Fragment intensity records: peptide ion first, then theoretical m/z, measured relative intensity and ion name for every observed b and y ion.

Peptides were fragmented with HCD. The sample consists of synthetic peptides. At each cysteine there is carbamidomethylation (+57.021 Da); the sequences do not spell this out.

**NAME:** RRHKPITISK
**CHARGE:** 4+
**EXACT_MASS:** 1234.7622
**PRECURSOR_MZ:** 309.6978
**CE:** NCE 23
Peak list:
147.113,24 = y1
174.118,9 = y3²⁺
225.810,21 = b5³⁺
234.145,100 = y2
263.505,32 = b6³⁺
289.685,39 = b4²⁺
347.229,43 = y3
394.754,19 = b6²⁺
445.278,25 = b7²⁺
448.277,36 = y4

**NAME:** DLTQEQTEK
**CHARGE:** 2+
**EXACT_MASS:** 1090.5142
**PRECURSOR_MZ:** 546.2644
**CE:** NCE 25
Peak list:
147.113,8 = y1
229.118,55 = b2
276.155,5 = y2
330.166,19 = b3
377.203,12 = y3
381.685,4 = y6²⁺
432.209,72 = y7²⁺
458.225,2 = b4
488.751,5 = y8²⁺
505.262,12 = y4
587.267,4 = b5
634.304,38 = y5
715.326,2 = b6
762.363,46 = y6
816.373,2 = b7
863.411,100 = y7
945.416,1 = b8

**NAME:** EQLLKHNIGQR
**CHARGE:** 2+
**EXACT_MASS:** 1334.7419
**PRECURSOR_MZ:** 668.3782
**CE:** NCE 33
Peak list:
175.119,14 = y1
258.108,47 = b2
303.178,2 = y2
360.199,14 = y3
362.696,9 = y6²⁺
371.193,35 = b3
426.744,11 = y7²⁺
473.283,10 = y4
483.286,11 = y8²⁺
484.277,4 = b4
539.828,23 = y9²⁺
587.326,31 = y5
603.857,7 = y10²⁺
724.385,100 = y6
852.480,61 = y7
863.473,3 = b7
965.564,33 = y8
976.557,2 = b8
1078.648,19 = y9
1161.637,2 = b10

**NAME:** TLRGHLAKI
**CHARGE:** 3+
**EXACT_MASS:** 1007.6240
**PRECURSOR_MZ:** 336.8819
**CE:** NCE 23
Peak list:
132.102,29 = y1
215.139,6 = b2
222.663,14 = y4²⁺
260.197,39 = y2
283.164,100 = b5²⁺
291.192,3 = y5²⁺
319.703,3 = y6²⁺
339.706,48 = b6²⁺
371.240,5 = b3
375.224,74 = b7²⁺
397.753,49 = y7²⁺
428.262,5 = b4
439.272,76 = b8²⁺
444.318,57 = y4
454.295,62 = y8²⁺
565.320,98 = b5
678.405,29 = b6
749.442,60 = b7

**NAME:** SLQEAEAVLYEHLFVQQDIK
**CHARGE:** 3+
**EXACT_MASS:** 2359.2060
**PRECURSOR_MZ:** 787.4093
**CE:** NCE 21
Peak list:
147.113,6 = y1
201.123,53 = b2
260.197,8 = y2
329.182,31 = b3
458.225,22 = b4
529.262,13 = b5
628.835,3 = y10²⁺
631.341,4 = y5
658.304,10 = b6
710.367,23 = y11²⁺
729.341,7 = b7
766.909,31 = y12²⁺
816.443,20 = y13²⁺
828.410,7 = b8
851.962,36 = y14²⁺
877.478,4 = y7
916.483,50 = y15²⁺
929.473,2 = b16²⁺
941.494,3 = b9
952.002,63 = y16²⁺
1016.523,100 = y17²⁺
1080.552,78 = y18²⁺

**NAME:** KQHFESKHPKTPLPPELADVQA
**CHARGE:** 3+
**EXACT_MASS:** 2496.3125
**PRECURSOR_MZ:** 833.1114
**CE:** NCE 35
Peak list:
218.114,100 = y2
257.161,32 = b2
317.182,13 = y3
394.220,42 = b3
511.762,7 = b8²⁺
541.288,24 = b4
670.331,24 = b5
674.860,11 = b11²⁺
723.386,14 = b12²⁺
757.363,18 = b6
779.928,83 = b13²⁺
828.454,30 = b14²⁺
885.458,38 = b7
939.478,23 = y9
941.502,54 = b16²⁺
998.044,15 = b17²⁺
1022.517,25 = b8
1091.076,40 = b19²⁺
1140.610,14 = b20²⁺
1558.849,13 = b13